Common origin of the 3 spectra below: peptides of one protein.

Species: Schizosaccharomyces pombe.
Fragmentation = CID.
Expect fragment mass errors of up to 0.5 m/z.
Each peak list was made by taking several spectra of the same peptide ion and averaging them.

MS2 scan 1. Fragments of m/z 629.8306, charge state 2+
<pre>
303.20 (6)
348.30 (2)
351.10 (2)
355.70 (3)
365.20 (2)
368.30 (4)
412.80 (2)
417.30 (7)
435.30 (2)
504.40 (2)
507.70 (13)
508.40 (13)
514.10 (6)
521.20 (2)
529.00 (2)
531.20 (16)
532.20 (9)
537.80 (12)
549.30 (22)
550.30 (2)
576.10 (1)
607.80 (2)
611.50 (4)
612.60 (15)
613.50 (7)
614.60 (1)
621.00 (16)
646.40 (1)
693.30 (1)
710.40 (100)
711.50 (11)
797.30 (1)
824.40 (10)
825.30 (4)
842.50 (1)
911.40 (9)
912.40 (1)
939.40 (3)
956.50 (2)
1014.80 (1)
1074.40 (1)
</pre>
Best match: ALYSNPPVNGAR
Estimated confidence: 99%
Assigned peaks:
mz,ion
303.20,y3+
710.40,y7+
355.70,y7++
824.40,y8+
911.40,y9+
537.80,y10++
348.30,b3+
435.30,b4+
549.30,b5+
842.50,b8+
956.50,b9+
531.20,b5-H2O+
939.40,b9-NH3+
521.20,a5+
621.00,precursor-H2O++
550.30,b5+ 13C
711.50,y7+ 13C
825.30,y8+ 13C
912.40,y9+ 13C

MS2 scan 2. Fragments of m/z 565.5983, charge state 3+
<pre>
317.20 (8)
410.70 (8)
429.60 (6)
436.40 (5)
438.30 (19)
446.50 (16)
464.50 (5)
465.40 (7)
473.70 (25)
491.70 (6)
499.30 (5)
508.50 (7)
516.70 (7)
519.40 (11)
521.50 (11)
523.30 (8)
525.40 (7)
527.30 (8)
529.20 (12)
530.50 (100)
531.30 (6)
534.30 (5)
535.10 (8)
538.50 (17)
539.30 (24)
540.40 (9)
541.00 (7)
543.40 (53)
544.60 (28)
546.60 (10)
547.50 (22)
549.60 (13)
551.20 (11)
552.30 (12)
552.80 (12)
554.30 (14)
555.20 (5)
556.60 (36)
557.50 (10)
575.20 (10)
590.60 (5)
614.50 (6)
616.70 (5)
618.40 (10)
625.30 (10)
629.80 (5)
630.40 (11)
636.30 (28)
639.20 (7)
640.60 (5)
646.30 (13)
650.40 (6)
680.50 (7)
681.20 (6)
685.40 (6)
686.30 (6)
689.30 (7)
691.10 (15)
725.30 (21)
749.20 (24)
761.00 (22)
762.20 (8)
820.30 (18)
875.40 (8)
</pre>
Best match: AGC(cam)FSILANDAEEAAR
Estimated confidence: 99%
Assigned peaks:
mz,ion
317.20,y3+
575.20,y5+
646.30,y6+
875.40,y8+
438.30,y8++
473.70,y9++
530.50,y10++
630.40,y12++
523.30,b5+
636.30,b6+
749.20,b7+
820.30,b8+
410.70,b8++
625.30,b12++
725.30,b14++
761.00,b15++

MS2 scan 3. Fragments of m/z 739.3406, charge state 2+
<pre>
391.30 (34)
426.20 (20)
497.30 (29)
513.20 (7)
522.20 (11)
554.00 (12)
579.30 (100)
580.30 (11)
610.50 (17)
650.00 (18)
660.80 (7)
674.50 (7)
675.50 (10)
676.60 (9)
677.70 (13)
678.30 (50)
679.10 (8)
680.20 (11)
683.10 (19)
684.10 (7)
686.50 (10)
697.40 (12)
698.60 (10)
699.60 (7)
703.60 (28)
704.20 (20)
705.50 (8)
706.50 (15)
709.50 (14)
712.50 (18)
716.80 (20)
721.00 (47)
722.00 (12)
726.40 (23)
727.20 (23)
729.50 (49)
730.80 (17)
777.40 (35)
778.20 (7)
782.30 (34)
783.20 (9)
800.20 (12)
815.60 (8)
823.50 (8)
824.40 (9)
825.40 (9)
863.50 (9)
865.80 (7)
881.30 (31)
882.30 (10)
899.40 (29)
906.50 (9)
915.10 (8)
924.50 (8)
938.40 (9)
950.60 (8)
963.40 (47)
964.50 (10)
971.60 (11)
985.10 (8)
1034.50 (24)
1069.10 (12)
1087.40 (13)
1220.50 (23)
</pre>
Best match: EQWAGEVVGMSER
Estimated confidence: 99%
Assigned peaks:
mz,ion
391.30,y3+
522.20,y4+
579.30,y5+
678.30,y6+
777.40,y7+
906.50,y8+
963.40,y9+
1034.50,y10+
1220.50,y11+
800.20,b7+
899.40,b8+
1087.40,b10+
426.20,b3-H2O+
497.30,b4-H2O+
782.30,b7-H2O+
938.40,b9-H2O+
580.30,y5+ 13C
783.20,b7-H2O+ 13C
964.50,y9+ 13C

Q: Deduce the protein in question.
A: Aspartate aminotransferase, mitochondrial (SPBC725.01, O94320).

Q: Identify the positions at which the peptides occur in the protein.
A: AGCFSILANDAEEAAR (293-308), ALYSNPPVNGAR (319-330), EQWAGEVVGMSER (343-355).

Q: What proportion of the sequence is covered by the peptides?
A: Residues covered: 41; residues in the protein: 437; coverage: 9%.